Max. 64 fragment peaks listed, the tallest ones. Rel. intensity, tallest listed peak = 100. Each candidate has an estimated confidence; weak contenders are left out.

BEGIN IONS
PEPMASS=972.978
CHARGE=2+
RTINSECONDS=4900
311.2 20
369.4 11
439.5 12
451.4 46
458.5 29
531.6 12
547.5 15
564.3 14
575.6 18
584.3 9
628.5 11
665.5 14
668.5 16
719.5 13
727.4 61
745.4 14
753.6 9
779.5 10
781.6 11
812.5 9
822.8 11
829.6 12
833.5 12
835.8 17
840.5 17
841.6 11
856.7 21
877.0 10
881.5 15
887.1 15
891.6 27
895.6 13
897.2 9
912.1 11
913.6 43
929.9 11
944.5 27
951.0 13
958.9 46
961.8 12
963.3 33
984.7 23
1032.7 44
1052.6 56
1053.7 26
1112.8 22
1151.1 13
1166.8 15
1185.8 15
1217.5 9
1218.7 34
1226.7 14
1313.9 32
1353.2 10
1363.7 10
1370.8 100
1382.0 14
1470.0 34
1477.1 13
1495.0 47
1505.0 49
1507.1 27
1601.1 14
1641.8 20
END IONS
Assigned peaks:
y3: 451.4
y4: 564.3
y5: 727.4
y6: 856.7
y7: 913.6
y8: 984.7
y9: 1112.8
y10: 1226.7
y11: 1313.9
y12: 1370.8
y13: 1470.0
b5: 575.6
b7: 719.5
b8: 833.5
b9: 961.8
b10: 1032.7
b12: 1218.7
b13: 1382.0
b14: 1495.0
b15: 1641.8
y7-H2O: 895.6
b3-H2O: 311.2
b4-H2O: 458.5
b13-H2O: 1363.7
a5 or y4-NH3: 547.5
Top candidate: [+57.0215]-AISFVGSNQAGEYIFER - 0.75
Precursor neutral mass: 1943.941 Da

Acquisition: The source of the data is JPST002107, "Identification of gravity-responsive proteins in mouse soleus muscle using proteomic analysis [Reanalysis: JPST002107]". The biological source of the sample is Mus musculus. Soleus muscle proteins, apparently split into soluble and insoluble fractions, tryptic digestion, LC-MS/MS data-dependent acquisition on LTQ Orbitrap Elite; Mascot search against UniProt, 1% FDR; label-free quantification in Progenesis. Experimental condition: strain: C57BL/6J; material: soleus muscle; treatment: spaceflight. Peptides were produced with trypsin as the protease. Mass spectrometer used: LTQ Orbitrap Elite. MS2 resolution: low (0.5 m/z tolerance).